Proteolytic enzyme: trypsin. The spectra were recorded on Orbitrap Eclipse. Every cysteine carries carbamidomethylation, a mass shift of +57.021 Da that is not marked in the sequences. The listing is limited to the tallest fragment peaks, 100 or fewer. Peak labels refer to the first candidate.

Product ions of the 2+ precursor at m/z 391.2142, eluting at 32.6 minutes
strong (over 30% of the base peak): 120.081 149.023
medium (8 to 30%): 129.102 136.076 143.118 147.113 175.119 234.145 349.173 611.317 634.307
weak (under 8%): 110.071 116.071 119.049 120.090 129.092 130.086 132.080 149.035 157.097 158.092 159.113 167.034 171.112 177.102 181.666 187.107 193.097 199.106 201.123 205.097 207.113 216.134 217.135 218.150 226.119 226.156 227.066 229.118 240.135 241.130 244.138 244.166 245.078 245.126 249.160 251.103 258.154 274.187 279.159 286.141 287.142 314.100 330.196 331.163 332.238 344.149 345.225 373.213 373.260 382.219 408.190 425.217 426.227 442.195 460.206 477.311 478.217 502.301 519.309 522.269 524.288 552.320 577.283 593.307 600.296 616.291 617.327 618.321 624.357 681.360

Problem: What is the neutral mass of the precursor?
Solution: 780.414 Da = 2 × (m/z − 1.00728).

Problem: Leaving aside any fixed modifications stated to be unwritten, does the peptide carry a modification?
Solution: The answer is no.

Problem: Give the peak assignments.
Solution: y1 +R 175.119, y3 +YS 425.217, y4 +V 524.288, y5 +S 611.317, b2 +AV 171.112, y1-NH3 158.092, y2-H2O 244.138, y2-NH3 245.126, y3-NH3 408.190, y5-H2O 593.307, b3-H2O 240.135, a2 143.118, imm. Y 136.076

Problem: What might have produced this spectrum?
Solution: AVSVYSR
ID confidence: high, 95%
Next best: -
Likely interfering peptide: FGVEDSK/2 at m/z 391.19, with y1 147.113, b2 205.097, y2 234.145, y3 349.173, y4 478.217, y5 577.283, y6 634.307